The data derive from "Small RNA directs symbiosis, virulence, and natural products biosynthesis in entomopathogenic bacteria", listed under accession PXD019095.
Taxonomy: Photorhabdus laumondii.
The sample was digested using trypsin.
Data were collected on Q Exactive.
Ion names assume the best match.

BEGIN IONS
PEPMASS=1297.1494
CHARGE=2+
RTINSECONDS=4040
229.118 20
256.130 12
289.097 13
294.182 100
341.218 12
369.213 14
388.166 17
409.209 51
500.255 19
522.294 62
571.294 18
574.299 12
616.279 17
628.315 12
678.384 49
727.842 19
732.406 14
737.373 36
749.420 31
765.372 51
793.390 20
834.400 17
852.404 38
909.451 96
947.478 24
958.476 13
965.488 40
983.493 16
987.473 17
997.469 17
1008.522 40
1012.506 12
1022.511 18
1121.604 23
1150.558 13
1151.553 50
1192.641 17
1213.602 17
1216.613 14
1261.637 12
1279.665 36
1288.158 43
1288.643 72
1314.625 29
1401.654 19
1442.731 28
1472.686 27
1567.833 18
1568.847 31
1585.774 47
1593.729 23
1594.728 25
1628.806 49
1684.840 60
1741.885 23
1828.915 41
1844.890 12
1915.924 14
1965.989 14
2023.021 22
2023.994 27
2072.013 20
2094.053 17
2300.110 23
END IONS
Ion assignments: 294.182 = y2+ +FK | 409.209 = y3+ +D | 522.294 = y4+ +I | 678.384 = y6+ +GV | 749.420 = y7+ +A | 909.451 = y8+ +C(cam) | 1008.522 = y9+ +V | 1121.604 = y10+ +L | 1192.641 = y11+ +A | 1279.665 = y12+ +S | 1442.731 = y13+ +Y | 1628.806 = y15+ +GE | 1741.885 = y16+ +L | 1828.915 = y17+ +S | 1965.989 = y18+ +H | 983.493 = y18++ | 2094.053 = y20+ +AG | 1261.637 = y24++ | 256.130 = b3+ +APS | 369.213 = b4+ +L | 500.255 = b5+ +M | 571.294 = b6+ +A | 628.315 = b7+ +G | 765.372 = b8+ +H | 852.404 = b9+ +S | 965.488 = b10+ +L | 1022.511 = b11+ +G | 1151.553 = b12+ +E | 1314.625 = b13+ +Y | 1401.654 = b14+ +S | 1472.686 = b15+ +A | 1585.774 = b16+ +L | 793.390 = b16++ | 1684.840 = b17+ +V | 1915.924 = b19+ +C(cam)A | 2072.013 = b21+ +GV | 2300.110 = b23+ +ID | 1150.558 = b23++ | 834.400 = b9-H2O+ | 947.478 = b10-H2O+ | 727.842 = b15-H2O++ | 341.218 = a4+ | 737.373 = a8+ | 1288.643 = p-NH3++ | 229.118 = int. ID | 289.097 = int. C(cam)AG | 388.166 = int. VC(cam)AG
Possible peptides:
#1 APSLMAGHSLGEYSALVC(cam)AGVIDFK (high, 99%)
Formula: C115H181N29O35S2; Calculated monoisotopic mass: 2592.2716 Da; Mass error: +4.9 ppm; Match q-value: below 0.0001; Species: Photorhabdus laumondii; Order not fixed by the main ion series: P2-S3, G20-V21, F24-K25